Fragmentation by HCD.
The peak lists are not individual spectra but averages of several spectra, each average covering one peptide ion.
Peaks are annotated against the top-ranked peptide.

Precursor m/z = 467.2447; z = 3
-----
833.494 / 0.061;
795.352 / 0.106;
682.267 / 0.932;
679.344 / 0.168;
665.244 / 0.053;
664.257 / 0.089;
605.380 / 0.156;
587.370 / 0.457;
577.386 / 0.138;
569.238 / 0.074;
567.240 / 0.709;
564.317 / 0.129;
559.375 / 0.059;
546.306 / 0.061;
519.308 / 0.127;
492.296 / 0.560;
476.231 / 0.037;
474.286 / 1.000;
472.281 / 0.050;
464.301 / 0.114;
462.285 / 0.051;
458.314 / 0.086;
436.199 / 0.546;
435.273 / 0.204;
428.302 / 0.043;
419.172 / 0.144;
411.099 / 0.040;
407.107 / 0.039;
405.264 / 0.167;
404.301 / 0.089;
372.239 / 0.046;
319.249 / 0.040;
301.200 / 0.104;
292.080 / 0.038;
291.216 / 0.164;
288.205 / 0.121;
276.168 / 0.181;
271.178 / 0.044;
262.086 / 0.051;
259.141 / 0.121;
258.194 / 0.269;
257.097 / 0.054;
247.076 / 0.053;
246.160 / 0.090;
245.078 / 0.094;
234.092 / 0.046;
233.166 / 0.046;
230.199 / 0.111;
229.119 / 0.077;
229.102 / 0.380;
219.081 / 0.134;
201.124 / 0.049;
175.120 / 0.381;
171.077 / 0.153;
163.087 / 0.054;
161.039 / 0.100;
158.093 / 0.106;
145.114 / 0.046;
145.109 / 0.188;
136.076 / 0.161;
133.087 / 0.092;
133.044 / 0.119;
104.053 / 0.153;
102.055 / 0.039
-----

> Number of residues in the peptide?
Number of residues: 10.

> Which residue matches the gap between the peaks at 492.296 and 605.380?
The match is leucine or isoleucine (L/I): gap 113.084, residue mass 113.084.

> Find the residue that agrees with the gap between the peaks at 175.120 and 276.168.
The gap is 101.048, which matches threonine (T), residue mass 101.048.

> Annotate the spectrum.
175.12 → y1+
276.17 → y2+
436.20 → y3+
567.24 → y4+
682.27 → y5+
795.35 → y6+
258.19 → b1+
405.26 → b2+
492.30 → b3+
605.38 → b4+
833.49 → b6+
158.09 → y1-NH3+
259.14 → y2-NH3+
419.17 → y3-NH3+
664.26 → y5-H2O+
665.24 → y5-NH3+
474.29 → b3-H2O+
587.37 → b4-H2O+
230.20 → a1+
464.30 → a3+
577.39 → a4+
201.12 → int. SL
219.08 → int. DM-CO
229.12 → int. LD
234.09 → int. C(+57.02)T-CO
247.08 → int. DM
262.09 → int. C(+57.02)T
292.08 → int. MC(+57.02)
407.11 → int. DMC(+57.02)
104.05 → immonium M
133.04 → immonium C(cam)
145.11 → whole tag

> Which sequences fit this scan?
(+144.10)-LFSLLDMC(+57.02)TR
Match confidence: 0.99